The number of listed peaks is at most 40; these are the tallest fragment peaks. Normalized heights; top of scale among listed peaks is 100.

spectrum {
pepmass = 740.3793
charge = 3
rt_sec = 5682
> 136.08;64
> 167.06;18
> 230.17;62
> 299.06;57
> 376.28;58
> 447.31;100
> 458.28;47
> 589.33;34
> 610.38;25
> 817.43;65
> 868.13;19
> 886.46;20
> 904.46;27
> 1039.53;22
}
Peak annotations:
447.31: y2
817.43: b5
136.08: Y immonium
230.17: intact tag
376.28: y1
458.28: b2
589.33: b3
904.46: b6
610.38: y3
1039.53: y7
886.46: b6-H2O
Peptide call: (tmt)-LDMLDSYIDENAYAK(tmt), almost certain
Modifications: a TMT 6/10/11-plex tag on the N-terminus and a TMT 6/10/11-plex tag on K15
Chemical formula: C93[13C]8H157N19[15N]2O32S
Theoretical neutral mass: 2218.1233 Da
Precursor error: -3.3 ppm
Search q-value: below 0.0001
Protein: 26S proteasome non-ATPase regulatory subunit 2 (psmd2, Q6PHK7)
Neutral mass: 2218.116 Da

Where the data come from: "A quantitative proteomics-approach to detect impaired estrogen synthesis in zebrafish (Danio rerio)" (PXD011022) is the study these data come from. The sample under study is from Danio rerio. Experimental condition: material: testis; time: 21 days exposure. The enzyme used for digestion was trypsin. Instrument for these spectra: Q Exactive.